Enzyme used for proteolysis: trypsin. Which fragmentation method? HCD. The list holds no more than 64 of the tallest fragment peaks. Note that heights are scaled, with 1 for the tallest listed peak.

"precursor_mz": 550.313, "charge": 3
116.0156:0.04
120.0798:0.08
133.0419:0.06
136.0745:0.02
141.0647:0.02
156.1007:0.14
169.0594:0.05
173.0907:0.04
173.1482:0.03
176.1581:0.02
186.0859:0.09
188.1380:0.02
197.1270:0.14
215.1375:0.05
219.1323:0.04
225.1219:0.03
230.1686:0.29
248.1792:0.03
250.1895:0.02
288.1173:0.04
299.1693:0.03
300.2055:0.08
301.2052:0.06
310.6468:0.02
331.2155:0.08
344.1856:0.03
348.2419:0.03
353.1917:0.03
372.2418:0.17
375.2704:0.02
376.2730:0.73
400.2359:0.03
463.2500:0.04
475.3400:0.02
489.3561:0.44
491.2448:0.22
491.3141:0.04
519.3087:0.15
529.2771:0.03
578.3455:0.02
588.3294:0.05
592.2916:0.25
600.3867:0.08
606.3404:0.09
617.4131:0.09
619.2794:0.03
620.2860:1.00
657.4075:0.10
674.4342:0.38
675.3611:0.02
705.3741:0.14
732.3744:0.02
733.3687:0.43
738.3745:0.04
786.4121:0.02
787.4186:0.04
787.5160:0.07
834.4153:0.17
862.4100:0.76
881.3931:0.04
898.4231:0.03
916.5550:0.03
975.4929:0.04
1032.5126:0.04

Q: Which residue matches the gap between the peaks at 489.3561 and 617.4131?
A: Measured gap 128.0570 versus residue mass 128.0586: a match to glutamine (Q).

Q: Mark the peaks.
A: {"b(3)": 620.2860, "b(5)": 862.4100, "y(1)": 376.2730, "y(2)": 489.3561, "b(4)": 733.3687, "y(4)": 674.4342, "intact tag": 230.1686, "a(3)": 592.2916, "b(2)": 491.2448, "a(5)": 834.4153, "a(4)": 705.3741, "y(4)-NH3": 657.4075, "y(3)": 617.4131, "int(GQ)": 186.0859, "y(3)-NH3": 600.3867, "b(1)": 331.2155, "y(5)": 787.5160, "immonium C(cam)": 133.0419, "b(6)": 975.4929, "b(7)": 1032.5126, "a(2)": 463.2500, "int(IGQ)": 299.1693, "y(6)": 916.5550}

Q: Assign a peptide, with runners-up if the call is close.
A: [+229.1629]-TC[+57.0215]EIEIGQLK[+229.1629]
Assignment confidence: secure

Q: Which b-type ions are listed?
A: b1, b2, b3, b4, b5, b6 and b7.

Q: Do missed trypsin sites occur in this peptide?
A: Missed cleavages: none.

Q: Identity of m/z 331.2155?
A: The identity of the m/z 331.2155 peak is b(1): the first residue (T), charge 1+.

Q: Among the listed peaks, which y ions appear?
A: y1, y2, y3, y4, y5 and y6.